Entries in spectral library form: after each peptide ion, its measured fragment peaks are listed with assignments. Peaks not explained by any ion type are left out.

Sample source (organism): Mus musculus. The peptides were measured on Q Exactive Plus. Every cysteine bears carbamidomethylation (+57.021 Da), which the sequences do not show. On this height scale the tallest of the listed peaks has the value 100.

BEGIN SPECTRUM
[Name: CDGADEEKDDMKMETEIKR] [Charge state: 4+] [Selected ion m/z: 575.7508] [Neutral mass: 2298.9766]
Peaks
175.119 ... 65 y1
244.093 ... 12 int. DGA
248.071 ... 15 a2
276.064 ... 42 b2
303.213 ... 11 y2
323.699 ... 15 y5++
333.087 ... 15 b3
389.208 ... 11 y9+++
416.300 ... 22 y3
453.738 ... 35 y7++
508.594 ... 11 y12+++
517.783 ... 27 y8++
519.153 ... 17 b5
545.339 ... 27 y4
571.244 ... 30 parent-H2O++++
571.495 ... 64 parent-NH3++++
571.745 ... 40 parent-NH3++++ iso1
583.306 ... 48 y9++
632.963 ... 28 y15+++
640.824 ... 19 y10++
646.387 ... 64 y5
656.643 ... 13 y16+++
675.649 ... 67 y17+++
675.980 ... 100 y17+++ iso1
698.334 ... 49 y11++
713.988 ... 44 y18+++
762.383 ... 24 y12++
775.429 ... 63 y6
826.912 ... 14 y13++
906.470 ... 84 y7
1034.573 ... 12 y8
END SPECTRUM
Assignment confidence: 0.99

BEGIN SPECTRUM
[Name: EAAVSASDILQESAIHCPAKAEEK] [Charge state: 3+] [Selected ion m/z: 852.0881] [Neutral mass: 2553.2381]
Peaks
183.076 ... 9 b2-H2O
201.086 ... 34 b2
242.151 ... 9 int. AAV
254.113 ... 22 b3-H2O
272.123 ... 62 b3
276.155 ... 8 y2
353.180 ... 13 b4-H2O
440.214 ... 11 b5-H2O
476.233 ... 11 y4
604.327 ... 9 y5
772.419 ... 19 y7
855.924 ... 20 y15++
932.457 ... 19 y8
969.987 ... 15 y17++
1013.498 ... 50 y18++
1049.015 ... 25 y19++
1049.509 ... 40 y19++ iso1
1069.518 ... 22 y9
1083.525 ... 12 y20-H2O++
1092.531 ... 100 y20++
1142.058 ... 13 y21++
1142.563 ... 28 y21++ iso1
1177.584 ... 12 y22++
1340.666 ... 18 y12
1469.713 ... 13 y13
1710.866 ... 11 y15
END SPECTRUM
Assignment confidence: 0.99

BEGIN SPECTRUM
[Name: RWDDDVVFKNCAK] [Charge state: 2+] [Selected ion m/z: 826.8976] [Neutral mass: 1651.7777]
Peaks
120.080 ... 19 imm(F)
129.102 ... 100 y1-H2O
130.086 ... 10 y1-NH3
147.112 ... 19 y1
201.122 ... 8 y2-NH3
218.149 ... 10 y2
275.079 ... 14 int. NC
276.169 ... 9 int. FK
343.184 ... 5 b2
346.117 ... 10 int. NCA
378.179 ... 33 y3
458.213 ... 20 b3
474.211 ... 7 y4-H2O
492.221 ... 42 y4
573.239 ... 37 b4
603.289 ... 5 y5-NH3
620.316 ... 19 y5
629.303 ... 11 b10-H2O++
638.308 ... 8 b10++
688.264 ... 36 b5
718.319 ... 13 b11++
739.842 ... 8 y12-H2O++
753.840 ... 8 b12++
754.334 ... 9 b12++ iso1
767.383 ... 24 y6
787.333 ... 24 b6
817.890 ... 28 parent-H2O++
818.386 ... 58 parent-NH3++
858.400 ... 11 a7
886.401 ... 54 b7
965.517 ... 20 y8
1005.473 ... 14 a8
1033.470 ... 44 b8
1063.523 ... 6 y9-NH3
1080.545 ... 32 y9
1144.532 ... 5 b9-NH3
1161.564 ... 37 b9
1247.609 ... 5 a10
1257.588 ... 6 b10-H2O
1275.603 ... 15 b10
END SPECTRUM
Assignment confidence: 0.99